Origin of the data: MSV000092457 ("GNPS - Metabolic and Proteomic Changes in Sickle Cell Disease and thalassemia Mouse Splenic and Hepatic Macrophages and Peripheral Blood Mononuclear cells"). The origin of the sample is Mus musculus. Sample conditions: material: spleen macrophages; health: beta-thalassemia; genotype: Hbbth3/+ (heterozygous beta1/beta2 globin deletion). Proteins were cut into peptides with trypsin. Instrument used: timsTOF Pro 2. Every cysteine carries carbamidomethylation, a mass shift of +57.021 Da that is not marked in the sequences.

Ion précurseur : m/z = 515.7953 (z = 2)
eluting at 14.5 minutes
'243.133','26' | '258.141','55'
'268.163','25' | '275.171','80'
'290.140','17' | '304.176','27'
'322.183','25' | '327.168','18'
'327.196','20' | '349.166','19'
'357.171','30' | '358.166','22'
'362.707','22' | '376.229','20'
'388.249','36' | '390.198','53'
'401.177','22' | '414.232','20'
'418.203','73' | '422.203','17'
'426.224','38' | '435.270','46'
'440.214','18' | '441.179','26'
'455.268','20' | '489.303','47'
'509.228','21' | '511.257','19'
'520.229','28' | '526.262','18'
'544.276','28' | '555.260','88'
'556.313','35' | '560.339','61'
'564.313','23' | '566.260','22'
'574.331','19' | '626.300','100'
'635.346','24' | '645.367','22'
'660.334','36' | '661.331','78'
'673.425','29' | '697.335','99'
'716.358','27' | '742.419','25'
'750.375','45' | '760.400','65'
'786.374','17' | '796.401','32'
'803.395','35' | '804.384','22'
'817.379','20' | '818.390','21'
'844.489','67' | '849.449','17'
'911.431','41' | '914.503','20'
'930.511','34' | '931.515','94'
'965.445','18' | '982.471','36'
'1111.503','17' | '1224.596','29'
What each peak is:
275.171 → y_2 +QK
388.249 → y_3 +I
489.303 → y_4 +T
560.339 → y_5 +A
673.425 → y_6 +L
844.489 → y_8 +GN
931.515 → y_9 +S
258.141 → y_2-NH3
414.232 → y_8-NH3^2
914.503 → y_9-NH3
Peptide matches:
#1 VSGNLATIQK (99%)
Modified residues: none
Formula: C44H79N13O15
Theoretical neutral mass: 1029.5819 Da
Error: -5.6 ppm
Explained intensity: 23%
Cleavages seen: 7 of 9
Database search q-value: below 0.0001
Source protein: Rho GTPase-activating protein 15 (Arhgap15, Q811M1)
Taxon: Mus musculus
Neutral mass: 1029.576 Da
Order not shown by the fragments: G3-N4, Q9-K10